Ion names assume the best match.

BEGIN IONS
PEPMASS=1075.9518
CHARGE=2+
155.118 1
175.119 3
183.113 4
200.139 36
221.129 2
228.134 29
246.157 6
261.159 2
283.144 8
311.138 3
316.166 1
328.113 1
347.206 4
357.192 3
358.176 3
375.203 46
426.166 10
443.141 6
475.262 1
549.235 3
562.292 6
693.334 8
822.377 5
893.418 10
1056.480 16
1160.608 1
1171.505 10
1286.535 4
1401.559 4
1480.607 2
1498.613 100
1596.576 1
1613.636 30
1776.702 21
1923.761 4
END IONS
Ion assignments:
| m/z | ion |
|---|---|
| 175.119 | y_1 |
| 246.157 | y_2 |
| 347.206 | y_3 |
| 475.262 | y_4 |
| 562.292 | y_5 |
| 693.334 | y_6 |
| 822.377 | y_7 |
| 893.418 | y_8 |
| 1056.480 | y_9 |
| 1171.505 | y_10 |
| 1286.535 | y_11 |
| 1401.559 | y_12 |
| 1498.613 | y_13 |
| 1613.636 | y_14 |
| 1776.702 | y_15 |
| 1923.761 | y_16 |
| 228.134 | b_2 |
| 375.203 | b_3 |
| 1480.607 | y_13-H2O |
| 357.192 | b_3-H2O |
| 358.176 | b_3-NH3 |
| 200.139 | a_2 |
| 261.159 | int. LF |
| 283.144 | int. FY-CO |
| 311.138 | int. FY |
| 328.113 | int. DPD |
| 426.166 | int. FYD |
| 443.141 | int. DPDD |
Best match: NLFYDPDDDYAEMSQTAR
ID confidence: 99%
Alternatives: none in contention
Mods: none
Calculated monoisotopic mass: 2149.8899 Da
Precursor mass error: -0.4 ppm
Intensity explained: 96%
Backbone bonds with an ion: 16 of 17
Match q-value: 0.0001
Observed mass: 2149.889 Da
Residues whose order the peaks leave open: N1-L2

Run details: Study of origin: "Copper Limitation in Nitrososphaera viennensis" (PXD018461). The biological source of the sample is Nitrososphaera viennensis EN76. Recorded for this sample: strain: EN76; material: cells; treatment: copper limitation (TETA chelator); time: 13 days; extract: TRIzol protein extract. Proteolysis was carried out with trypsin. These spectra were measured on Q Exactive Plus. Note that fragments of known charge are reported as if singly charged.